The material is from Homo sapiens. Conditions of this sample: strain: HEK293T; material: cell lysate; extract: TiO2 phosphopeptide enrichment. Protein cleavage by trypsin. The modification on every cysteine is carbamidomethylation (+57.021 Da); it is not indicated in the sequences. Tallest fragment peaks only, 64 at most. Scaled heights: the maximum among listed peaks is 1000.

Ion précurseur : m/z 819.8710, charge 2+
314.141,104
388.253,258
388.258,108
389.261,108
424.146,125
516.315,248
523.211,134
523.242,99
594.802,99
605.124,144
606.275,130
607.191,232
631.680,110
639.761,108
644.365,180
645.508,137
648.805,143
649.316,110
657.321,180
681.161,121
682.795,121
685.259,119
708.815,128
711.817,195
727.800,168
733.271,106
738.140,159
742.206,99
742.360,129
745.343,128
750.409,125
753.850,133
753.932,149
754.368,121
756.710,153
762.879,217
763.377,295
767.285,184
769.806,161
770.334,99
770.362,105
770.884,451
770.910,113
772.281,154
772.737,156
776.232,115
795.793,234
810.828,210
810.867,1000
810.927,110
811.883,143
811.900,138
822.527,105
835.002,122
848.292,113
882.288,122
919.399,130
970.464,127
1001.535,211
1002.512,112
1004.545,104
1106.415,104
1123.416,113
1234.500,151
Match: QVS(+79.97)GGEDEIQQLQK, fairly high, 90%
Modifications: phosphorylation on S3; Monoisotopic mass: 1637.7298 Da; Residues the ladder does not order: Q1-E6, D7-E8, L12-K14
Assignments:
ion	m/z
p-H2O++	810.867
p-H3PO4++	770.884
y3	388.253
y4	516.315
y8	1001.535
y5	644.365
y12-H3PO4++	657.321
b8	882.288
b10	1123.416
b10-NH3	1106.415